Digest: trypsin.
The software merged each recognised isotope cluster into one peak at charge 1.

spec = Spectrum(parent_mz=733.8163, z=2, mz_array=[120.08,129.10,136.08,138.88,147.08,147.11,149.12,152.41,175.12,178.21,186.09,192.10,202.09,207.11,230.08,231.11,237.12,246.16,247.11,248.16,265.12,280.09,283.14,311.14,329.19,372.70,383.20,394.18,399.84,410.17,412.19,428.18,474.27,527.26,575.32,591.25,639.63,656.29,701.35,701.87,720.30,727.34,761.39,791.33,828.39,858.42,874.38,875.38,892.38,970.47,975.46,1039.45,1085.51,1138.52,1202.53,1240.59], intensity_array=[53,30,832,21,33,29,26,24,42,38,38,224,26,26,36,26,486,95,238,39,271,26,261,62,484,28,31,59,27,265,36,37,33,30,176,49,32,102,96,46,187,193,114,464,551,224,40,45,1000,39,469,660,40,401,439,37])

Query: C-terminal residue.
R (arginine).

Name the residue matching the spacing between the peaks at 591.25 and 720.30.
Gap of 129.05 observed, consistent with residue mass 129.04 for glutamate (E).

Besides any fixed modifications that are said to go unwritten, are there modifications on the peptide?
Yes, specifically oxidation on M8.

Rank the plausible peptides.
YTYFTAEM[+15.9949]DGPR
Confidence: 99%
Could also be: nothing close

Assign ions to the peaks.
175.12 → y(1)+
329.19 → y(3)+
591.25 → y(5)+
720.30 → y(6)+
791.33 → y(7)+
892.38 → y(8)+
1039.45 → y(9)+
1202.53 → y(10)+
265.12 → b(2)+
428.18 → b(3)+
727.34 → y(7)-CH4SO+
828.39 → y(8)-CH4SO+
874.38 → y(8)-H2O+
975.46 → y(9)-CH4SO+
1138.52 → y(10)-CH4SO+
247.11 → b(2)-H2O+
410.17 → b(3)-H2O+
237.12 → a(2)+
283.14 → internal YF-CO
311.14 → internal YF
394.18 → internal TYF-H2O
412.19 → internal TYF
120.08 → F immonium
136.08 → Y immonium

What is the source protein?
SFRICE_019936 (SFRICE_019936, A0A2H1WSN1, Spodoptera frugiperda), residues 1077 to 1088; number of other genes with the same peptide: 2.

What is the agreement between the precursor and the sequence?
The calculated value is m/z 733.8165, and the resulting error is -0.2 ppm.